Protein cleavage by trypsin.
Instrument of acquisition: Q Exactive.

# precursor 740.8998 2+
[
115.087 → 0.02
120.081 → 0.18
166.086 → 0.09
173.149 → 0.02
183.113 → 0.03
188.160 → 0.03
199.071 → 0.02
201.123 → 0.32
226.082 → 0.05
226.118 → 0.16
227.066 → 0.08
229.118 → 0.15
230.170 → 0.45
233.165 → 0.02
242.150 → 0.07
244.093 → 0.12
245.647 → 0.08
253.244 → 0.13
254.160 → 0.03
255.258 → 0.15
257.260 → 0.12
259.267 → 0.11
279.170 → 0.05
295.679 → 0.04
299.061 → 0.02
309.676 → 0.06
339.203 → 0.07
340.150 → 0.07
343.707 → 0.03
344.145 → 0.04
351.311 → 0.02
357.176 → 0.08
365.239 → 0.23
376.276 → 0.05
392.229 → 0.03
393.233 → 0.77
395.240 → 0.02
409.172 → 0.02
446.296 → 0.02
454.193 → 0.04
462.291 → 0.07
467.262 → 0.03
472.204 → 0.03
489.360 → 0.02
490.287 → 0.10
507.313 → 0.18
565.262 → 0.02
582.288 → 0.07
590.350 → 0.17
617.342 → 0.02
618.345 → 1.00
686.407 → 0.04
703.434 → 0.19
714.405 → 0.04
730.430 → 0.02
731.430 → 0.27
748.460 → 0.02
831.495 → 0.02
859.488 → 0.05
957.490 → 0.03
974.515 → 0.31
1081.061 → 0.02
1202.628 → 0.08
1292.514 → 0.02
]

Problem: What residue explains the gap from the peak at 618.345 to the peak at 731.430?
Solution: The residue matching the gap of 113.085 is leucine or isoleucine (L/I), residue mass 113.084.

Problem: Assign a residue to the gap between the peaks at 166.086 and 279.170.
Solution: Measured gap 113.084 versus residue mass 113.084: a match to leucine or isoleucine (L/I).

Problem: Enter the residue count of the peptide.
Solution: It contains 10 residues.

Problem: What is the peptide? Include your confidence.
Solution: (tmt)-YPQLQDLDLF (confidence 99%)

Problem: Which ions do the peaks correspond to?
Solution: 120.08 imm F, 166.09 y1, 201.12 internal DL-CO, 226.12 internal PQ, 229.12 internal DL, 230.17 cleaved tag, 242.15 internal QL, 244.09 internal QD, 279.17 y2, 339.20 internal PQL, 344.15 internal DLD, 357.18 internal LQD, 365.24 a1, 393.23 b1, 462.29 a2, 467.26 internal PQLQ, 472.20 internal QDLD, 490.29 b2, 582.29 internal PQLQD, 590.35 a3, 618.35 b3, 703.43 a4, 714.41 b4-NH3, 731.43 b4, 831.50 a5, 859.49 b5, 957.49 b6-NH3, 974.52 b6, 1202.63 b8

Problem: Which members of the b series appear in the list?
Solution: b1, b2, b3, b4, b5, b6 and b8.